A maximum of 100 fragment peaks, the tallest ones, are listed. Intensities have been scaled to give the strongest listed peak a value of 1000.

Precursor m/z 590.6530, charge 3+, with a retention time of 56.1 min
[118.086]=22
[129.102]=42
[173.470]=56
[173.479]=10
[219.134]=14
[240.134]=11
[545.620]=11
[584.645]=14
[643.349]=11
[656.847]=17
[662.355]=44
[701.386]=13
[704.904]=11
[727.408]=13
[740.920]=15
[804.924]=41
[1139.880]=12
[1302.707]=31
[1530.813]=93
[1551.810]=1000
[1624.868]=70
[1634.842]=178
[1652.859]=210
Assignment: [Gln->pyro-Glu]-QKEVLERTRAELDTV
Confidence: 0.90
Other contenders: none in contention
Precursor error: +3.0 ppm
Source protein: HLA class II histocompatibility antigen, DQ beta 1 chain (HLA-DQB1, P01920)
Precursor neutral mass: 1768.937 Da
Annotation:
118.086 → y_1
219.134 → y_2
240.134 → b_2
584.645 → precursor-H2O+++
662.355 → b_11++
701.386 → y_12++
1302.707 → y_11
1530.813 → y_13
1551.810 → b_13
1624.868 → a_14
1634.842 → b_14-H2O
1652.859 → b_14

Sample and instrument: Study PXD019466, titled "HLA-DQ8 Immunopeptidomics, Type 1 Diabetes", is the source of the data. Organism(s): Homo sapiens. Enzyme: none (no digestion step). The instrument used was Orbitrap Fusion.